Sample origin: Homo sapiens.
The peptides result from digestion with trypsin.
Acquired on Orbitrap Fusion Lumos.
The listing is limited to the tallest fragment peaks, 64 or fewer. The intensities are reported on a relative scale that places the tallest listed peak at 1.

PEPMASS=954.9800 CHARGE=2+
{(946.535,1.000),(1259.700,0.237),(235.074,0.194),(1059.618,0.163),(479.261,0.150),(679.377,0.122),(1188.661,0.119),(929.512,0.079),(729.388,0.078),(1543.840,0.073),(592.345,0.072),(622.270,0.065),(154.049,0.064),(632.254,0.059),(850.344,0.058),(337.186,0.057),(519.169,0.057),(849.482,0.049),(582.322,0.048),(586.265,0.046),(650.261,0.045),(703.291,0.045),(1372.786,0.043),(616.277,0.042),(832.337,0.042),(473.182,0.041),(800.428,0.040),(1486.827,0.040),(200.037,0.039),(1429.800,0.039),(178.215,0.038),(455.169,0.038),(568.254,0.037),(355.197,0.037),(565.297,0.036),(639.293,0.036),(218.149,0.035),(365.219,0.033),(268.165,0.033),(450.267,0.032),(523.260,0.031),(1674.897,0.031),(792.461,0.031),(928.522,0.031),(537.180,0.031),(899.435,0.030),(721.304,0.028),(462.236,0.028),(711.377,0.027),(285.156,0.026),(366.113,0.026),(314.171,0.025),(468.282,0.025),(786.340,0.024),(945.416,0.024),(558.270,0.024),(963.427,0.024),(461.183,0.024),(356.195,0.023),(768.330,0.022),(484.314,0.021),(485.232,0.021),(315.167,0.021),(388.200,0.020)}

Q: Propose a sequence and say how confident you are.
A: SM(+15.99)MGGGLAEIPGLSINFAK
Estimated probability: 0.98
Alternative assignments: none close

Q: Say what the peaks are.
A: 218.149 = y2+; 235.074 = b2+; 268.165 = IPG internal; 285.156 = GGGL internal; 314.171 = LAE internal; 315.167 = SIN internal; 355.197 = PGLS internal; 365.219 = y3+; 366.113 = b3+; 462.236 = y4-NH3+; 468.282 = PGLSI internal; 473.182 = b6-CH4SO+; 479.261 = y4+; 519.169 = b6-H2O+; 537.180 = b6+; 582.322 = PGLSIN internal; 586.265 = b7-CH4SO+; 592.345 = y5+; 622.270 = a7+; 632.254 = b7-H2O+; 650.261 = b7+; 679.377 = y6+; 703.291 = b8-H2O+; 721.304 = b8+; 786.340 = b9-CH4SO+; 792.461 = y7+; 832.337 = b9-H2O+; 849.482 = y8+; 850.344 = b9+; 928.522 = y9-H2O+; 929.512 = y9-NH3+; 945.416 = b10-H2O+; 946.535 = y9+; 963.427 = b10+; 1059.618 = y10+; 1188.661 = y11+; 1259.700 = y12+; 1372.786 = y13+; 1429.800 = y14+; 1486.827 = y15+; 1543.840 = y16+; 1674.897 = y17+

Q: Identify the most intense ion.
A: m/z 946.535 is labelled y9+, which refers to the last 9 residues (PGLSINFAK), charge 1+.